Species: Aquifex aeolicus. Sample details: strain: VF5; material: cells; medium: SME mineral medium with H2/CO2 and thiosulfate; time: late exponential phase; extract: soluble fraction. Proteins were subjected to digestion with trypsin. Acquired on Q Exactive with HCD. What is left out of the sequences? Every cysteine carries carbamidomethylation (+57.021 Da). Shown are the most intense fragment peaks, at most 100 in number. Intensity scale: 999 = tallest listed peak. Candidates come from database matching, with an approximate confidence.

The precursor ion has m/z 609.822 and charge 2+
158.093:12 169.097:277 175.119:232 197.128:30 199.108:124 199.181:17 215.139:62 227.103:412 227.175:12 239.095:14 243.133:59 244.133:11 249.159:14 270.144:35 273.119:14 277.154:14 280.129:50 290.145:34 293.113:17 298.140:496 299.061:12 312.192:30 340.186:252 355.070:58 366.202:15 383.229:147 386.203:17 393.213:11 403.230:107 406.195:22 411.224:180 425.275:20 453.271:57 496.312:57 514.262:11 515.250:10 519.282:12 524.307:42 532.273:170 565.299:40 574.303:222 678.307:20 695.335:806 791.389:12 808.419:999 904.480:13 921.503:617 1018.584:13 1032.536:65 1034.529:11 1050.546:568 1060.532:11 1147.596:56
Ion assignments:
| m/z | ion |
|---|---|
| 175.119 | y1 |
| 290.145 | y2 |
| 403.230 | y3 |
| 532.273 | y4 |
| 695.335 | y5 |
| 808.419 | y6 |
| 921.503 | y7 |
| 1050.546 | y8 |
| 1147.596 | y9 |
| 574.303 | y9^2+ |
| 169.097 | b2 |
| 298.140 | b3 |
| 411.224 | b4 |
| 524.307 | b5 |
| 158.093 | y1-17 |
| 273.119 | y2-17 |
| 386.203 | y3-17 |
| 514.262 | y4-18 |
| 515.250 | y4-17 |
| 678.307 | y5-17 |
| 791.389 | y6-17 |
| 904.480 | y7-17 |
| 1032.536 | y8-18 |
| 565.299 | y9-18^2+ |
| 280.129 | b3-18 |
| 393.213 | b4-18 |
| 270.144 | a3 |
| 383.229 | a4 |
| 496.312 | a5 |
| 199.108 | int PE-28 |
| 199.181 | int II-28 |
| 215.139 | int EI-28 |
| 227.103 | int PE |
| 227.175 | int II |
| 243.133 | int EI |
| 249.159 | int IY-28 |
| 277.154 | int IY |
| 293.113 | int YE |
| 340.186 | int PEI |
| 406.195 | int IYE |
| 453.271 | int PEII |
| 519.282 | int EIIY |
Proposed peptide: APEIIYELDR (confidence 99%)
Elemental formula: C55H87N13O18; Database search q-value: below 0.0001; From protein: Succinate dehydrogenase flavoprotein subunit (frdA, O66855); Species: Aquifex aeolicus; Precursor neutral mass: 1217.629 Da